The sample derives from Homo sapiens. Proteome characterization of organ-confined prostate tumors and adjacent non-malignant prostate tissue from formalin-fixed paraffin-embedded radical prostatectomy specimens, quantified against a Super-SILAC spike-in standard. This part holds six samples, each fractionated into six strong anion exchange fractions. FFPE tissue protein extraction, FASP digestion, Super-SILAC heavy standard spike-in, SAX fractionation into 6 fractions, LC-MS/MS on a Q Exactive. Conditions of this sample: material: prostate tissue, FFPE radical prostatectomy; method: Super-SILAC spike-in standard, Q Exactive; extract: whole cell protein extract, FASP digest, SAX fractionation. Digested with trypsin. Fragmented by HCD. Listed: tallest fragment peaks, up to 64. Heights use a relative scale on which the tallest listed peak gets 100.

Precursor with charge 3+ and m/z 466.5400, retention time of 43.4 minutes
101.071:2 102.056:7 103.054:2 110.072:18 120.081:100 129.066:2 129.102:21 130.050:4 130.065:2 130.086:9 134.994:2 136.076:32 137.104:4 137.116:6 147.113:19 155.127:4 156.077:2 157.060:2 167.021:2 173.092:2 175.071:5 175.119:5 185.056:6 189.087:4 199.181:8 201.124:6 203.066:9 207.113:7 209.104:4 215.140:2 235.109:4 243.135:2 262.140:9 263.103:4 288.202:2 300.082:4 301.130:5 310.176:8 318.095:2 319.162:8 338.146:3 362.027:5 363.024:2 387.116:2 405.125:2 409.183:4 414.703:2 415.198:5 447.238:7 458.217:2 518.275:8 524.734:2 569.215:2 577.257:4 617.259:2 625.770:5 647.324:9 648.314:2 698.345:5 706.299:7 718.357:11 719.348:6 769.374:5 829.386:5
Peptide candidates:
1. FN[+0.9840]SDSQAEAHYK (prob. 98%)
Molecular formula: C60H84N16O23
Calculated mass: 1396.5895 Da
Precursor mass error: +6.2 ppm
Protein: Zinc finger protein 385B (ZNF385B, Q569K4)
Observed mass: 1396.598 Da
Annotation: 120.081 immonium F; 136.076 immonium Y; 129.102 y(1)-H2O; 147.113 y(1); 110.072 immonium H; 718.357 y(6); 203.066 int(N[+0.9840]S); 130.086 y(1)-NH3; 647.324 y(5); 518.275 y(4); 310.176 y(2); 102.056 immonium E; 447.238 y(3); 185.056 int(N[+0.9840]S-H2O); 175.071 int(N[+0.9840]S-CO); 415.198 y(7)-NH3++; 301.130 int(HY); 829.386 y(7)-NH3; 625.770 y(11)++; 235.109 a(2); 300.082 int(N[+0.9840]SD-H2O); 409.183 int(AEAH); 209.104 int(AH); 263.103 b(2); 338.146 int(EAH); 405.125 int(N[+0.9840]SDS); 617.259 y(11)-NH3++; 101.071 immonium Q; 414.703 y(7)-H2O++; 524.734 y(9)++; 318.095 int(N[+0.9840]SD); 458.217 y(8)-H2O++